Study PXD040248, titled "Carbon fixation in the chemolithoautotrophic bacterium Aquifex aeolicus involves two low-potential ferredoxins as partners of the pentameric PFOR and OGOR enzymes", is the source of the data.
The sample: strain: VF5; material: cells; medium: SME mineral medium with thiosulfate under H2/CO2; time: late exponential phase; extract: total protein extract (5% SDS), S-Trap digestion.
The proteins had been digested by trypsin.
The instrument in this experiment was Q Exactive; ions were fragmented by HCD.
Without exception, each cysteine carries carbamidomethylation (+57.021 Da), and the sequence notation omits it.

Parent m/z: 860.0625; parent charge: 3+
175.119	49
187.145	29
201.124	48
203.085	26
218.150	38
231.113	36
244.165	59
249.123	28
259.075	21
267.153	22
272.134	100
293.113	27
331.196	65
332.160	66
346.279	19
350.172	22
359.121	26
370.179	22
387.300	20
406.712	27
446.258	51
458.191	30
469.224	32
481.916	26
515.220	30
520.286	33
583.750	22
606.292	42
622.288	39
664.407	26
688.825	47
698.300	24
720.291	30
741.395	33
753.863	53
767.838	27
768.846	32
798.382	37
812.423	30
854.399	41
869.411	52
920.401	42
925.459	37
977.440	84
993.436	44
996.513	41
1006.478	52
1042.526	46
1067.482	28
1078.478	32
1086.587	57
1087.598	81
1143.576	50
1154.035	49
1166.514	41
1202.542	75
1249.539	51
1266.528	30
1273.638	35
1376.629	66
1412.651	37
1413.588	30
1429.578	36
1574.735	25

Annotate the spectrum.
[(175.119, "y1"), (469.224, "y3"), (798.382, "y6"), (869.411, "y7"), (1006.478, "y8"), (1166.514, "y9"), (583.750, "y9^2"), (1376.629, "y11"), (688.825, "y11^2"), (768.846, "y12^2"), (1154.035, "y20^2"), (272.134, "b2"), (515.220, "b5"), (741.395, "b7"), (812.423, "b8"), (406.712, "b8^2"), (1042.526, "b10"), (1202.542, "b11"), (854.399, "parent-NH3^3"), (359.121, "internal-N(+0.98)GAD")]

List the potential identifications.
RN(+0.98)GADIIATECPLCHASLEMYR (0.98)

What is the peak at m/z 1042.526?
m/z 1042.526 = b10; the first 10 residues (RNGADIIATE), charge 1+.